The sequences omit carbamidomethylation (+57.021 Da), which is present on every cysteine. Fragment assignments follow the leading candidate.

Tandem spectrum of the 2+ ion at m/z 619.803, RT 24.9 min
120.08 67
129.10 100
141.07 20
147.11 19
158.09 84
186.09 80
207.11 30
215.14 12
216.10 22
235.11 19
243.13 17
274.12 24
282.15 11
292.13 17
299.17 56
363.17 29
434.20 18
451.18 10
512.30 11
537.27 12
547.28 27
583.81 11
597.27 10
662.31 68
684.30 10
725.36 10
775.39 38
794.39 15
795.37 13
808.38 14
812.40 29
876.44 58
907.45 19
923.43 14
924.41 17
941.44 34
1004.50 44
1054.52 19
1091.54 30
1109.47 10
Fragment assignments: [(120.08, "Imm-F"), (158.09, "y1-NH3"), (207.11, "a2"), (215.14, "internal TI"), (216.10, "internal SGA"), (235.11, "b2"), (274.12, "b3-H2O"), (292.13, "b3"), (363.17, "b4"), (537.27, "y11-H2O++"), (547.28, "y5"), (662.31, "y6"), (775.39, "y7"), (876.44, "y8"), (1004.50, "y10"), (1091.54, "y11")]
Possible peptides:
1. FSGATIDADVSR (confident, 99%)
Formula: C52H83N15O20; Monoisotopic mass: 1237.5939 Da; Observed mass: 1237.591 Da

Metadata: Digested with trypsin. Setup: LTQ Orbitrap Elite, HCD.